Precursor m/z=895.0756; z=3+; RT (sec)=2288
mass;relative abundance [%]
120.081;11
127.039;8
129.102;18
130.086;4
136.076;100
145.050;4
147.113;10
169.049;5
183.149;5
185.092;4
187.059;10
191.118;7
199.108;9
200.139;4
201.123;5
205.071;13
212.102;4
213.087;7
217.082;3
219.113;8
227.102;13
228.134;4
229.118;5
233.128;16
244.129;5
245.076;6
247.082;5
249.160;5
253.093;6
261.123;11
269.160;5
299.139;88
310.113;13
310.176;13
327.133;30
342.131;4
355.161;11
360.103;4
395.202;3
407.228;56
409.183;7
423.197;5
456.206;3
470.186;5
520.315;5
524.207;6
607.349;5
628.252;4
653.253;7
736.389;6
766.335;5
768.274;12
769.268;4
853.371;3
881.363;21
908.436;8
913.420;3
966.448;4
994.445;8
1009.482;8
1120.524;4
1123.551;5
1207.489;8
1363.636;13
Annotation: y1 (147.11) | y2 (310.18) | y3 (407.23) | y4 (520.32) | y5 (607.35) | y6 (736.39) | y8 (908.44) | y9 (1009.48) | y12 (1363.64) | b2 (327.13) | b10 (1207.49) | y1-H2O (129.10) | y1-NH3 (130.09) | y10-NH3 (1120.52) | a2 (299.14) | int. PE-CO (199.11) | int. SL (201.12) | int. ES (217.08) | int. PE (227.10) | int. ID (229.12) | int. PY-CO (233.13) | int. DE (245.08) | int. HD (253.09) | int. PY (261.12) | int. GHD (310.11) | int. PEQ (355.16) | int. DED (360.10) | int. DVGH (409.18) | int. GHDI (423.20) | int. PEQT (456.21) | int. PEQTGD (628.25) | imm(Y) (136.08)
Hits: {"YYIDEDVGHDIPEQTGDESLPYK": "99%"}
Molecular formula: C119H171N27O44
Calculated mass: 2682.1973 Da
Mass error: +2.8 ppm
Matched intensity: 71%
Backbone bonds with an ion: 11 of 22
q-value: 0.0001
Protein: asparagine--tRNA ligase (AA0117_g4834, A0A177DCI2)
Residues: 6-28
Precursor neutral mass: 2682.205 Da
Specificity: one end was not made by the enzyme
Order not fixed by the main ion series: I3-D10, P12-Q14, G16-D17

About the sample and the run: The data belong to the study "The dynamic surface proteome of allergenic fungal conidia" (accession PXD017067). Recorded for this sample: organism: Alternaria alternata; material: resting conidia. The proteins underwent trypsin digestion. MS instrument: Q Exactive.